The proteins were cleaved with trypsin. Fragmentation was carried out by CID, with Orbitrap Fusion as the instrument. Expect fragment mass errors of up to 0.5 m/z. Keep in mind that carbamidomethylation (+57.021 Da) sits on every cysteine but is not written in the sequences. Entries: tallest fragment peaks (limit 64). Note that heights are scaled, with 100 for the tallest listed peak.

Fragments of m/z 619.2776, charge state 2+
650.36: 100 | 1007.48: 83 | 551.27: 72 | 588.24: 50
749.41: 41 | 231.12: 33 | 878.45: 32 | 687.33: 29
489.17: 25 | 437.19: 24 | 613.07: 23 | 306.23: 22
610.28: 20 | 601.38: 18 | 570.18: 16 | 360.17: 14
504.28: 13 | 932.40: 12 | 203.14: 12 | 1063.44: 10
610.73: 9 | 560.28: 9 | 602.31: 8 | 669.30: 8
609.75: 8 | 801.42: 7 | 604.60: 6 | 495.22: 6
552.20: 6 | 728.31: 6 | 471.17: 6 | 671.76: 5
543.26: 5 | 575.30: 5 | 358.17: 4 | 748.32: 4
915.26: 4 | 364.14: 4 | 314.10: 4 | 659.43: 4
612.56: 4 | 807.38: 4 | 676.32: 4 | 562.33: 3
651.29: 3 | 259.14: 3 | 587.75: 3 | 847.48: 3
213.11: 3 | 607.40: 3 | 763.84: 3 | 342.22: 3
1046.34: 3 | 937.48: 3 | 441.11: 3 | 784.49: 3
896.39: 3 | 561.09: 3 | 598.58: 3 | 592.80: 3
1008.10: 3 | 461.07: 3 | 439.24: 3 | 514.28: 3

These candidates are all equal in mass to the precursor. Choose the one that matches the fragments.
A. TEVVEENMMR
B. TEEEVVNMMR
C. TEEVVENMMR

Option B, TEEEVVNMMR.

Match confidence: confident
Peak labels: 306.23: y2, 437.19: y3, 551.27: y4, 650.36: y5, 749.41: y6, 878.45: y7, 1007.48: y8, 504.28: y8++, 231.12: b2, 360.17: b3, 489.17: b4, 588.24: b5, 687.33: b6, 801.42: b7, 932.40: b8, 1063.44: b9, 213.11: b2-H2O, 342.22: b3-H2O, 471.17: b4-H2O, 570.18: b5-H2O, 669.30: b6-H2O, 1046.34: b9-NH3, 203.14: a2, 610.28: precursor-H2O++, 552.20: y4 iso1, 651.29: y5 iso1